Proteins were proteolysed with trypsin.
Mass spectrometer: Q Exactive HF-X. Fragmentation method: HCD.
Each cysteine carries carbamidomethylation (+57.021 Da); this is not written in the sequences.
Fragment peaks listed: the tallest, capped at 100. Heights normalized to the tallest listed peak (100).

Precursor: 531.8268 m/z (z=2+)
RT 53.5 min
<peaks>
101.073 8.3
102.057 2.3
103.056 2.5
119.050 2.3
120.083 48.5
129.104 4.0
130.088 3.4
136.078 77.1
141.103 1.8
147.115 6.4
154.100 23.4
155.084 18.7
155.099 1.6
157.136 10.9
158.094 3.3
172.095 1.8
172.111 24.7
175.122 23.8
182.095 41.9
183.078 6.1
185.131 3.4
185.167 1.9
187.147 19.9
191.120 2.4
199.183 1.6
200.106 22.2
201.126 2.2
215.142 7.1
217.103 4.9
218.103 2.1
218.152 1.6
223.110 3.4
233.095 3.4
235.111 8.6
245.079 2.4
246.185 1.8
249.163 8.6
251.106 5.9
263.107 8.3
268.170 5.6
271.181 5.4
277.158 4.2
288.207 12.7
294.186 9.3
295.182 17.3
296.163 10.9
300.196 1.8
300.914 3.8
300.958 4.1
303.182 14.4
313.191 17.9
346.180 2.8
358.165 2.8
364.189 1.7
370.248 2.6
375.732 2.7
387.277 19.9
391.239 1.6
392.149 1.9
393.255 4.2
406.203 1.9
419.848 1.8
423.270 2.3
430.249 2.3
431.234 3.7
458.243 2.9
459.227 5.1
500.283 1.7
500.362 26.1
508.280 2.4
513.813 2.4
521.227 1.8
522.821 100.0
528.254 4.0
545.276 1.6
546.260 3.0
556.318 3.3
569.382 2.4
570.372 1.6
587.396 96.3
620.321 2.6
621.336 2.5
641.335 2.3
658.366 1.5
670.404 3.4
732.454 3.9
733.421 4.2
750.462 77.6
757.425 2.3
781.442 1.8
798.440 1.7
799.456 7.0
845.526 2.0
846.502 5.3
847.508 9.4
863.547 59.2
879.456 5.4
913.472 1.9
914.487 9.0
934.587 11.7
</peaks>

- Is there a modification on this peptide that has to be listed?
  The answer is no.

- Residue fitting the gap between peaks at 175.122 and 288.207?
  Between the peaks lies a gap of 113.085, matching leucine or isoleucine (L/I), for which the residue mass is 113.084.

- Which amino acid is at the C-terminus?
  The residue is arginine (R).

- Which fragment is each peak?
  175.122 (y(1) +R), 288.207 (y(2) +L), 387.277 (y(3) +V), 500.362 (y(4) +L), 587.396 (y(5) +S), 750.462 (y(6) +Y), 375.732 (y(6)++), 863.547 (y(7) +L), 934.587 (y(8) +A), 200.106 (b(2) +QA), 313.191 (b(3) +L), 158.094 (y(1)-NH3), 271.181 (y(2)-NH3), 370.248 (y(3)-NH3), 569.382 (y(5)-H2O), 570.372 (y(5)-NH3), 732.454 (y(6)-H2O), 423.270 (y(7)-H2O++), 182.095 (b(2)-H2O), 183.078 (b(2)-NH3), 295.182 (b(3)-H2O), 296.163 (b(3)-NH3), 458.243 (b(4)-H2O), 459.227 (b(4)-NH3), 545.276 (b(5)-H2O), 546.260 (b(5)-NH3), 658.366 (b(6)-H2O), 101.073 (a(1)), 172.111 (a(2)), 522.821 (p-H2O++), 157.136 (int AL-CO), 185.131 (int AL), 201.126 (int SL), 223.110 (int YS-CO), 233.095 (int YS-H2O), 249.163 (int LY-CO), 251.106 (int YS), 277.158 (int LY), 300.196 (int SLV), 346.180 (int LYS-H2O), 364.189 (int LYS), 136.078 (Imm-Y)

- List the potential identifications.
  QALYSLVLR
Est. probability: 99%

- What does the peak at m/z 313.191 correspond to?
  m/z 313.191: b(3), the first 3 residues (QAL), charge 1+.

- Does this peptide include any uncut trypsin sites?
  It has none.

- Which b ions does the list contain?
  b2 and b3.